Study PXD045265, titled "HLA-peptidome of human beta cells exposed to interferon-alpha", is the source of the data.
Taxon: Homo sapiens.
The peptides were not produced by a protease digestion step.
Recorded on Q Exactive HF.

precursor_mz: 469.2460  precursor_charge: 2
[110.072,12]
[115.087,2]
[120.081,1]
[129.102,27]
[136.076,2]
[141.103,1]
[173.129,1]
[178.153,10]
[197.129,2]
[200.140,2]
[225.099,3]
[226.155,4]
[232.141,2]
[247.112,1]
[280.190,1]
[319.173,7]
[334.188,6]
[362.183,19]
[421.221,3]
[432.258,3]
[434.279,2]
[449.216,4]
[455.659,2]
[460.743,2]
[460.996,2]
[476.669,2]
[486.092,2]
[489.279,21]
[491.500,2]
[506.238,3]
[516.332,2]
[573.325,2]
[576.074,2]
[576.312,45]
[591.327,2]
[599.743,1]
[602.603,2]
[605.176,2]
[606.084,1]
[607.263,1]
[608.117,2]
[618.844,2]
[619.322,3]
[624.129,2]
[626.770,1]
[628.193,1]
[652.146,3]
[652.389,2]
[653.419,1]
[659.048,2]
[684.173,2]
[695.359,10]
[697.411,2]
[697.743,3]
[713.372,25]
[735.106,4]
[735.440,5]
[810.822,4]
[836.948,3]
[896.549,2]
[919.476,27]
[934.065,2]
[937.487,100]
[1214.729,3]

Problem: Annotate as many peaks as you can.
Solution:
ion	m/z
y2 +GR	232.14
y3 +S	319.17
y4 +I	432.26
y5 +G	489.28
y6 +S	576.31
y7 +H	713.37
b3 +(pyro)-QLH	362.18
b4 +S	449.22
b5 +G	506.24
b6 +I	619.32
y7-H2O	695.36
a2	197.13
a3	334.19
a4	421.22
a6	591.33
precursor	937.49
imm. H	110.07

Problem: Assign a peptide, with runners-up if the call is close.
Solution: (pyro)-QLHSGISGR
Confidence: very strong
Alternatives: n/a

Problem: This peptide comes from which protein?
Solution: Cyclin-dependent kinase inhibitor 1C (CDKN1C, P49918), residues 241 to 249.

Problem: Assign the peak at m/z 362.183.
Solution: For m/z 362.183, the assignment is b3: the first 3 residues (QLH), charge 1+.

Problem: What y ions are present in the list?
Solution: y2, y3, y4, y5, y6 and y7.